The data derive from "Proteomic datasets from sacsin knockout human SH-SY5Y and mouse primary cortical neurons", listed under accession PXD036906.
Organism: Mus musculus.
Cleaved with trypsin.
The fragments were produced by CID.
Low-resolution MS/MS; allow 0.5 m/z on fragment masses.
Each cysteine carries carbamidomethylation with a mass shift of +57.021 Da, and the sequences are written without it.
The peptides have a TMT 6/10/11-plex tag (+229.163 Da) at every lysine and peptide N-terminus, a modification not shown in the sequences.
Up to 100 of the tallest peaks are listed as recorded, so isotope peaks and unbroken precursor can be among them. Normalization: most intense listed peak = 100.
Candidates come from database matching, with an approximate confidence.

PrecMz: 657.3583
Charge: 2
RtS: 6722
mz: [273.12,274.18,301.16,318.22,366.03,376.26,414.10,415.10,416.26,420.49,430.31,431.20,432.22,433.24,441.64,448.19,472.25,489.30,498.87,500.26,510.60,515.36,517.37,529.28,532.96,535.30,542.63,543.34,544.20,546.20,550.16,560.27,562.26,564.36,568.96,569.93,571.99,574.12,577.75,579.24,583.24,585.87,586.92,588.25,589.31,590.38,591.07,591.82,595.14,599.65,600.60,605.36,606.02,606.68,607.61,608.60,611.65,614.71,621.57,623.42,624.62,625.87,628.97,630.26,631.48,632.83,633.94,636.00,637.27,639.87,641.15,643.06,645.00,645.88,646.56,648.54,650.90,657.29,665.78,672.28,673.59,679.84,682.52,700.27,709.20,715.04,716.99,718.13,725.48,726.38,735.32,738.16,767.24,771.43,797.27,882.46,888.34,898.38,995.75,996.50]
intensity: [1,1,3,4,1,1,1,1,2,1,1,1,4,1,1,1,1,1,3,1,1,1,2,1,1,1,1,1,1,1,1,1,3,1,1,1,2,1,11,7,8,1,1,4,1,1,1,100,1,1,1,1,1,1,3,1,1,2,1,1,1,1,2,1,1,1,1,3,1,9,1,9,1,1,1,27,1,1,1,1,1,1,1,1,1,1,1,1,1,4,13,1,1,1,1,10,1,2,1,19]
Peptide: SVTAFFNWL, 0.99
Modifications: only the fixed ones; Formula: C62[13C]4H93N12[15N]O15; Calculated monoisotopic mass: 1312.7019 Da; Precursor error: +0.1 ppm; Backbone bonds with an ion: 5 of 8; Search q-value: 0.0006; Residues the ladder does not order: S1-V2, T3-A4, W8-L9
Explained peaks:
y(2)-17	301.16
y(2)	318.22
b(2)	416.26
y(3)	432.22
y(3) M+1	433.24
y(4)-17	562.26
y(4)	579.24
b(4)	588.25
b(4) M+1	589.31
parent-18^2	648.54
y(5)	726.38
b(5)	735.32
b(6)	882.46
b(7)	996.50